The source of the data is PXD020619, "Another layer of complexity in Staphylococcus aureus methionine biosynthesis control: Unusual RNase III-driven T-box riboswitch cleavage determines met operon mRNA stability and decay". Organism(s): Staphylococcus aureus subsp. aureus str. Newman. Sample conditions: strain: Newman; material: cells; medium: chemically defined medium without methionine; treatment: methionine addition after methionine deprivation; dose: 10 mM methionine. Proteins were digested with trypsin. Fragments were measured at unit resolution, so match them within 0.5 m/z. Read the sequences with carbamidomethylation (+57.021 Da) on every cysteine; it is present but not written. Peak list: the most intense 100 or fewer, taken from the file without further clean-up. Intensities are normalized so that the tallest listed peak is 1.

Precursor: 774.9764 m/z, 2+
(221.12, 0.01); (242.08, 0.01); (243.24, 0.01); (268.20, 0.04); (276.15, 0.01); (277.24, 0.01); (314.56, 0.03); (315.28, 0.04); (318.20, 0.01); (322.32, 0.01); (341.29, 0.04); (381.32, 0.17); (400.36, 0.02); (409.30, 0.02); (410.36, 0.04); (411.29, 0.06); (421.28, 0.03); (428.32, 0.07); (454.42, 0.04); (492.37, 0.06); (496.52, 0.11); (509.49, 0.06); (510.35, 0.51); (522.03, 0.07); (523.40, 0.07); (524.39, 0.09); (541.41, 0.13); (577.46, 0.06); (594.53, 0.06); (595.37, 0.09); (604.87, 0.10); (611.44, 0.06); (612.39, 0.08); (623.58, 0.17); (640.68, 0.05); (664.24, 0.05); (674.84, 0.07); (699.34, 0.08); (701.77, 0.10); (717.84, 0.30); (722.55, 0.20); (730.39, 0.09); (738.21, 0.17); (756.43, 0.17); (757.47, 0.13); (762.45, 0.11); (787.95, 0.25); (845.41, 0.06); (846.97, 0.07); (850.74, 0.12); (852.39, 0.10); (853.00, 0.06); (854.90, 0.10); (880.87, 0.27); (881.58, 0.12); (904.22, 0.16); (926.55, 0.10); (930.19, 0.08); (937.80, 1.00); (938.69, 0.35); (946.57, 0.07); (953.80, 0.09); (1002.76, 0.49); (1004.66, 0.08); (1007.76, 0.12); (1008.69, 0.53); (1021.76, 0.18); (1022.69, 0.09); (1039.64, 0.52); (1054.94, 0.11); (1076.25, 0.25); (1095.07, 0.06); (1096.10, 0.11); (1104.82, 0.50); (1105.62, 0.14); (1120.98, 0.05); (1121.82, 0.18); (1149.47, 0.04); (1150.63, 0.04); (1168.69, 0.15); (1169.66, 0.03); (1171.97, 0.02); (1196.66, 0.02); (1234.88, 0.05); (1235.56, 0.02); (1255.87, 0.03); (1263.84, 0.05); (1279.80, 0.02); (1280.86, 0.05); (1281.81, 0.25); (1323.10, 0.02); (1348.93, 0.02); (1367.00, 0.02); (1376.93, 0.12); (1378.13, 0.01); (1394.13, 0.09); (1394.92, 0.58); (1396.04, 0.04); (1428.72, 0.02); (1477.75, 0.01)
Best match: SLNLLASQVLEIIK(+8) (prob. 99%)
Theoretical neutral mass: 1547.9378 Da; Intensity explained: 52%; Cleavages seen: 12 of 13; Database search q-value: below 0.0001; Taxon: Staphylococcus aureus; Precursor neutral mass: 1547.938 Da; Order not shown by the fragments: S1-L2
What each peak is:
937.80 → y8
1394.92 → b13
1008.69 → y9
1039.64 → b10
510.35 → y4
938.69 → y8+i
1281.81 → b12
722.55 → y6
1121.82 → y10
1021.76 → b10-H2O
623.58 → y5
381.32 → y3
1168.69 → b11
541.41 → b5
850.74 → y7
1376.93 → b13-H2O
926.55 → b9
595.37 → b6-NH3
524.39 → b5-NH3
699.34 → b7
612.39 → b6
523.40 → b5-H2O
428.32 → b4
492.37 → y4-H2O
411.29 → b4-NH3
594.53 → b6-H2O
1263.84 → b12-H2O
1234.88 → y11
268.20 → y2
315.28 → b3
1150.63 → b11-H2O
1396.04 → b13+i
410.36 → b4-H2O
1169.66 → b11+i
400.36 → a4
1348.93 → y12